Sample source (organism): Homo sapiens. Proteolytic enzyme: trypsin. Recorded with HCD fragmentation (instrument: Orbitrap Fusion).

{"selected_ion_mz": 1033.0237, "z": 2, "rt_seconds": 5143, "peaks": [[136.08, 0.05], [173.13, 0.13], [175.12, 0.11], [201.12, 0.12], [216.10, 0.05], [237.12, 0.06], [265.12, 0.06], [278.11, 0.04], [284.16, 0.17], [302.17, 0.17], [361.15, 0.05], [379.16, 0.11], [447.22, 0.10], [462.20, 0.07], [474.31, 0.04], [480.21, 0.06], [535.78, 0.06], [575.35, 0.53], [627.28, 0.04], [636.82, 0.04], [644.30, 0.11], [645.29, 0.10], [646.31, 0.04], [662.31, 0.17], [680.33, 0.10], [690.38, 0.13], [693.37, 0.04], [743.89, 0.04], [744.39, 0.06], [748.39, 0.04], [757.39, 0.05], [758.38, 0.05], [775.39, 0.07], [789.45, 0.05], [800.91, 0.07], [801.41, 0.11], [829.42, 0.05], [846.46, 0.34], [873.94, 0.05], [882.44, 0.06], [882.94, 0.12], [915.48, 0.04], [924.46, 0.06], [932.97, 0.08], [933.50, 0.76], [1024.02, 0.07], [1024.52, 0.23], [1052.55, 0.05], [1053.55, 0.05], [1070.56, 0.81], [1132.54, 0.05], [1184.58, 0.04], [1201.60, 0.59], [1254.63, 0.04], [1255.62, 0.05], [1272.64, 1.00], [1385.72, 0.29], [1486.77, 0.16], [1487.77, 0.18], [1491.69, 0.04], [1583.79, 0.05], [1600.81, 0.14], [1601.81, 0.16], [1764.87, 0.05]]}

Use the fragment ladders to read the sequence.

The precursor ion at m/z 1033.0237 carries charge 2+, so its neutral mass is 2064.033 Da.

Stepping through the y ions from the C-terminus, beginning from water plus a proton (19.018):
y1 175.12: +156.10 = R
y ion 474.31: +299.19 = unidentified residues
y ion 575.35: +101.04 = T
y ion 690.38: +115.03 = D
y ion 789.45: +99.07 = V
y ion 846.46: +57.01 = G
y ion 933.50: +87.04 = S
y ion 1070.56: +137.06 = H
y ion 1201.60: +131.04 = M
y ion 1272.64: +71.04 = A
y ion 1385.72: +113.08 = L/I
y ion 1486.77: +101.05 = T
y ion 1600.81: +114.04 = N
The last y ion falls 464.23 short of MH+, which corresponds to unidentified residues

We read the b series from the N-terminus, starting from a proton (1.007):
b2 201.12: +200.11 = tentatively L/I + S, or T + V, order unknown
b3 302.17: +101.05 = T
b ion 680.33: +378.16 = unidentified residues
b ion 1132.54: +452.21 = unidentified residues

Between the cleavages of b 302.17 and y 1600.81, by the precursor mass: 163.07 = Y

These singly charged ions give only part of the sequence: [200.11]TYNTLAMHSGVDT[299.19]R. L stands for leucine or isoleucine, which have the same mass.

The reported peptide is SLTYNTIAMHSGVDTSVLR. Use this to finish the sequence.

The gap of 200.11 is SL, calculated 200.116.
The gap of 299.19 is SVL, calculated 299.185.
The whole peptide comes to 2064.031 Da, against 2064.033 measured.

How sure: 99%
Fragment annotation: 175.12 y1; 474.31 y4; 575.35 y5; 690.38 y6; 789.45 y7; 846.46 y8; 933.50 y9; 1070.56 y10; 535.78 y10++; 1201.60 y11; 1272.64 y12; 636.82 y12++; 1385.72 y13; 693.37 y13++; 1486.77 y14; 743.89 y14++; 1600.81 y15; 800.91 y15++; 882.44 y16++; 932.97 y17++; 201.12 b2; 302.17 b3; 680.33 b6; 1132.54 b10; 1052.55 y10-H2O; 1184.58 y11-NH3; 1254.63 y12-H2O; 1583.79 y15-NH3; 873.94 y16-NH3++; 924.46 y17-NH3++; 284.16 b3-H2O; 447.22 b4-H2O; 662.31 b6-H2O; 775.39 b7-H2O; 173.13 a2; 1024.02 precursor-H2O++; 1024.52 precursor-NH3++; 216.10 NT internal; 237.12 TY-CO internal; 265.12 TY internal; 278.11 YN internal; 361.15 TYN-H2O internal; 379.16 TYN internal; 480.21 TYNT internal; 136.08 imm(Y); 744.39 y14++ isotope; 801.41 y15++ isotope; 882.94 y16++ isotope; 1053.55 y10-H2O isotope; 1487.77 y14 isotope; 1601.81 y15 isotope